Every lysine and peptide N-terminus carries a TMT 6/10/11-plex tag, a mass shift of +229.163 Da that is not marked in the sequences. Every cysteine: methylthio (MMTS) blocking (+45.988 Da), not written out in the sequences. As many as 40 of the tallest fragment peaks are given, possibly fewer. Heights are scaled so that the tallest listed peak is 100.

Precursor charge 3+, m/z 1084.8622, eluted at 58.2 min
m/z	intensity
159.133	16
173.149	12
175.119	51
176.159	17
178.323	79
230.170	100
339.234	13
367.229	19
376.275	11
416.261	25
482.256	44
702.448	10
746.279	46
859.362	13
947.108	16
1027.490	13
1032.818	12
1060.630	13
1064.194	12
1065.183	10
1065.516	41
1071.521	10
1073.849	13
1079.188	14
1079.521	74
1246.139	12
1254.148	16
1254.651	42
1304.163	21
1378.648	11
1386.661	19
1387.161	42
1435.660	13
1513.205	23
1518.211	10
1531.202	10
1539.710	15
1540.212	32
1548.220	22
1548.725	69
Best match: HDCDLLREQYEEEQESKAELQR, 90%
Modified residues: only the fixed ones
Elemental formula: C130[13C]8H220N36[15N]2O48S2
Calculated mass: 3251.5593 Da
Explained intensity: 45%
Organism: Mus musculus
Neutral mass: 3251.565 Da
Order not shown by the fragments: C3-D4, L6-Y10, E11-E15, S16-E19, L20-Q21
Annotation: {"175.12": "y1", "416.26": "y3", "1060.63": "y7", "1254.15": "y18²⁺", "367.23": "b1", "482.26": "b2", "746.28": "b4", "859.36": "b5", "1548.73": "b10", "339.23": "a1", "1079.19": "precursor-NH3³⁺", "230.17": "whole tag", "1254.65": "y18²⁺+i"}

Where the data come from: Taxon: Mus musculus. Conditions of this sample: strain: C57BL/6J; material: quadriceps muscle; extract: TiO2 phosphopeptide enrichment (acetyl-lysine flow-through); sex: female; mixed groups: young, aged, aged + Corylin, pooled reference. Proteolysis was carried out with trypsin. Data acquired on Orbitrap Fusion Lumos.